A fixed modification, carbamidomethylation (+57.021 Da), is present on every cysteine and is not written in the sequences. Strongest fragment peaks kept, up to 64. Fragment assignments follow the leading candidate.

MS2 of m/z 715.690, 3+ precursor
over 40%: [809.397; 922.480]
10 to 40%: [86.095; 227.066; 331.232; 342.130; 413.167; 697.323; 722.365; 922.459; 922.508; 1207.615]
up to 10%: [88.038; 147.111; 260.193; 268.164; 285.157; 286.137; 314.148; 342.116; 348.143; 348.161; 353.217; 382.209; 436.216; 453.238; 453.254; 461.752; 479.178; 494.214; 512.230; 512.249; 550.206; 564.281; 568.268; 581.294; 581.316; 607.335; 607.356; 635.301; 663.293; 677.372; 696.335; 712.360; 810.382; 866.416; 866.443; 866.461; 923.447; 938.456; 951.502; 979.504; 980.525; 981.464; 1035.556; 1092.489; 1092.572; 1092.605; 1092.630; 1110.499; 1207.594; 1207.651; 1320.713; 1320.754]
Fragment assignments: 147.111 -> y_1, 260.193 -> y_2, 331.232 -> y_3, 607.335 -> y_5, 722.365 -> y_6, 809.397 -> y_7, 922.480 -> y_8, 461.752 -> y_8 2+, 1035.556 -> y_9, 1092.605 -> y_10, 1207.615 -> y_11, 1320.713 -> y_12, 342.130 -> b_3, 413.167 -> b_4, 512.230 -> b_5, 697.323 -> b_7, 938.456 -> b_9, 1110.499 -> b_11, 453.238 -> y_8-NH3 2+, 227.066 -> b_2-H2O, 494.214 -> b_5-H2O, 1092.489 -> b_11-H2O, 268.164 -> PAV internal, 286.137 -> LDG internal, 382.209 -> PAVN internal, 479.178 -> SDFE internal, 86.095 -> imm. L/I, 88.038 -> imm. D
ID: [+42.0106]-SDPAVNAQLDGIISDFEALK [very strong]
Modifications: acetylation on the N-terminus
Chemical formula: C94H149N23O34
Theoretical neutral mass: 2144.0637 Da
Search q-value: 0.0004
From protein: Isoform 5 of Septin-9 (SEPTIN9, Q9UHD8-5)
Position in protein: 2-21
Stretches of unproven order: S1-P3, N6-A7, F16-E17

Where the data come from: Taxon: Homo sapiens. The digestion used trypsin. Which instrument? TripleTOF 5600.